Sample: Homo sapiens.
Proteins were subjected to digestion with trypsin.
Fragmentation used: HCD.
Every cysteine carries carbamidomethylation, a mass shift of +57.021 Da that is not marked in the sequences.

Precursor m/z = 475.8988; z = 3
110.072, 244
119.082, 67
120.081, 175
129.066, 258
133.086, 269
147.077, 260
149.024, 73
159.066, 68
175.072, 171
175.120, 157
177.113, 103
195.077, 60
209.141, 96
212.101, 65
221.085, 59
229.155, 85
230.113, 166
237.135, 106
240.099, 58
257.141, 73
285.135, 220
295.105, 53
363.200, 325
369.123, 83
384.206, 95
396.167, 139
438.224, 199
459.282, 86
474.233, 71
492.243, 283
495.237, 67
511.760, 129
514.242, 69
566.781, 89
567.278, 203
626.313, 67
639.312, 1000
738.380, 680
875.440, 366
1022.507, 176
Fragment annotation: immonium H 110.072; immonium F 120.081; a2+ 147.077; b2+ 175.072; y1+ 175.120; internal HV-CO 209.141; internal TQ 230.113; internal HV 237.135; internal FH-CO 257.141; internal FH 285.135; y3+ 363.200; internal FHV 384.206; y7++ 438.224; y4-H2O+ 474.233; y4+ 492.243; y8++ 511.760; internal TQFH 514.242; y9-H2O++ 566.781; y9-NH3++ 567.278; y10++ 626.313; y5+ 639.312; y6+ 738.380; y7+ 875.440; y8+ 1022.507
Proposed peptide: SSTQFHVFESTR (0.99)
Modifications: none
Formula: C62H92N18O21
Share of listed intensity explained: 77%
Protein match: BBSome complex member BBS2 (BBS2, Q9BXC9)
Residues: 465-476
Protein's organism: Homo sapiens
Observed mass: 1424.675 Da
Order taken from the database: T3-Q4, S10-T11